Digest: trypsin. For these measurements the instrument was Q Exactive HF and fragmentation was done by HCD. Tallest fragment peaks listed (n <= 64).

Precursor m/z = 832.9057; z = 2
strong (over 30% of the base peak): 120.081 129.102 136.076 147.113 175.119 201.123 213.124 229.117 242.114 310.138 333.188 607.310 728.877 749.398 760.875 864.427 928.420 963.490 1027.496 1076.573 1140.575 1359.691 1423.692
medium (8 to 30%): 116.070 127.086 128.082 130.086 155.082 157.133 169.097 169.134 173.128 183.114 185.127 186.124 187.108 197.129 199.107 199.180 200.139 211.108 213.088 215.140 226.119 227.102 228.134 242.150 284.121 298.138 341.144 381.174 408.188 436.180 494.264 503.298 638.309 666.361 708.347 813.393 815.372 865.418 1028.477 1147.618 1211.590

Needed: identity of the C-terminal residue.
Arginine (R)

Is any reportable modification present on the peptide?
Yes, the following: oxidation on M10.

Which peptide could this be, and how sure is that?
{"SGPPDALVDM(+15.99)YGISAR": 0.99}

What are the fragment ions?
- 136.076: immonium Y
- 175.119: y1
- 242.114: b3
- 310.138: internal-PPD
- 333.188: y3
- 436.180: b5-H2O
- 494.264: internal-PPDAL
- 503.298: y5
- 638.309: b7
- 666.361: y6
- 728.877: y14-CH4SO++
- 749.398: y7-CH4SO
- 760.875: y14++
- 813.393: y7
- 864.427: y8-CH4SO
- 928.420: y8
- 963.490: y9-CH4SO
- 1027.496: y9
- 1076.573: y10-CH4SO
- 1140.575: y10
- 1147.618: y11-CH4SO
- 1359.691: y13-CH4SO
- 1423.692: y13

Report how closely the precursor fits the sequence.
Since the calculated m/z is 832.9011, the error works out to +5.6 ppm.

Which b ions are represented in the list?
b3 and b7.

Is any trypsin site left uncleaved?
There are none.